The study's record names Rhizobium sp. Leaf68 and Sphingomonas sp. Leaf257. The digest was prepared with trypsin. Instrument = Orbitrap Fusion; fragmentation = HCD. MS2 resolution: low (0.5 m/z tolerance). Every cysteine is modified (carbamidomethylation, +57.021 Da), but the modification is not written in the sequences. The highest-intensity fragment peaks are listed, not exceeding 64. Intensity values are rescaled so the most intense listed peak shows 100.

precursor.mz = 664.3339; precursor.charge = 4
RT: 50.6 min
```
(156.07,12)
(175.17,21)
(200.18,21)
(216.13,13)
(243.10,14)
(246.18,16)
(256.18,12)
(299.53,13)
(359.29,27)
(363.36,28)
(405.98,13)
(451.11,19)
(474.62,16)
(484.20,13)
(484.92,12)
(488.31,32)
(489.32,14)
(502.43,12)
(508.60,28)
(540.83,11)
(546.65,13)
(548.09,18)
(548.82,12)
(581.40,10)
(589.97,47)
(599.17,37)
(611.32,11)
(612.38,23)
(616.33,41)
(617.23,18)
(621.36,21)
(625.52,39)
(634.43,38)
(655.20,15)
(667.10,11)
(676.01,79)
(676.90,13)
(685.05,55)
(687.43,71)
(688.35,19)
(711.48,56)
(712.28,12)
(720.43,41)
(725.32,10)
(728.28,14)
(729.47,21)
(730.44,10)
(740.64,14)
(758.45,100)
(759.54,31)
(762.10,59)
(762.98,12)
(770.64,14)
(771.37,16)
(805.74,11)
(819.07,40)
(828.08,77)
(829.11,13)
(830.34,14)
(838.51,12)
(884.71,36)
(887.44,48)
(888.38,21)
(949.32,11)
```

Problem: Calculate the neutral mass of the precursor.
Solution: From (m/z − 1.00728) × 4 we get 2653.306 Da.

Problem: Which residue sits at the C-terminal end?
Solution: It is arginine (R).

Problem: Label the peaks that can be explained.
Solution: y(1) (175.17), y(2) (246.18), y(3) (359.29), b(6)++ (363.36), y(4) (488.31), y(4) isotope (489.32), b(16)+++ or b(10)-H2O++ (589.97), b(5) (611.32), y(5) (616.33), y(5) isotope (617.23), b(11)++ (634.43), b(12)-H2O++ (676.01), b(12)++ (685.05), y(6) (687.43), y(6) isotope (688.35), b(13)-H2O++ (711.48), b(13)++ (720.43), b(6) (725.32), y(7) (758.45), y(7) isotope (759.54), b(14)-H2O++ (762.10), b(15)-H2O++ (819.07), b(15)++ (828.08), b(7) (838.51), b(16)++ (884.71), y(8) (887.44), y(8) isotope (888.38)

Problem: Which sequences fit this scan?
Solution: STREHNIEQTATATNLEAAQEIAR (confidence 99%)

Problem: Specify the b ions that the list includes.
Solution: b5, b6, b7, b11, b12, b13, b15 and b16.